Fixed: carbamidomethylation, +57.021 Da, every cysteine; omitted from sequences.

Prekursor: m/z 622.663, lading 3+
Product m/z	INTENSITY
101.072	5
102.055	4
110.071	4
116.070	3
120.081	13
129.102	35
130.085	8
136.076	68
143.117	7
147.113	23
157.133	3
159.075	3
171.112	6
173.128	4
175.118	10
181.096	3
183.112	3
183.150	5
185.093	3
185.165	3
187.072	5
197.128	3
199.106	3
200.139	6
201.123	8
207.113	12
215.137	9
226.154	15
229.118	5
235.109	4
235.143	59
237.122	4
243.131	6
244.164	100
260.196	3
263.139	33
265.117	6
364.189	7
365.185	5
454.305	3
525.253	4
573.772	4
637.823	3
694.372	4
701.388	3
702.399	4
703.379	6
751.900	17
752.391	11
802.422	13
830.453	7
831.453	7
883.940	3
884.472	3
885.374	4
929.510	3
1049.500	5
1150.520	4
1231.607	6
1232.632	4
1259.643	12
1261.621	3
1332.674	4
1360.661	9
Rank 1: VYTPSTSLRDEYPIPK (prob. 0.90)
PTMs: none
Elemental formula: C85H132N20O27
Intensity explained: 66%
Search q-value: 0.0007
Precursor neutral mass: 1864.967 Da
Order taken from the database: S5-Y12, P13-I14
Peak annotations: immonium E at 102.055, y1-H2O at 129.102, y1-NH3 at 130.085, immonium Y at 136.076, y1 at 147.113, int SL-CO at 173.128, int SL-H2O at 183.112, int PS at 185.093, int SL at 201.123, y2-H2O at 226.154, a2 at 235.143, int YT-CO at 237.122, y2 at 244.164, b2 at 263.139, int YT at 265.117, b3 at 364.189, y4 at 454.305, y12-H2O++ at 694.372, y12++ at 703.379, y13++ at 751.900, y14++ at 802.422, y15++ at 883.940, b11-H2O at 1231.607

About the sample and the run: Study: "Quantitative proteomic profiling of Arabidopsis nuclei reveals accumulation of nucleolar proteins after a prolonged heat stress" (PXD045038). In terms of species, the sample is from Arabidopsis thaliana. Enzyme used for proteolysis: trypsin. Instrument: Q Exactive Plus.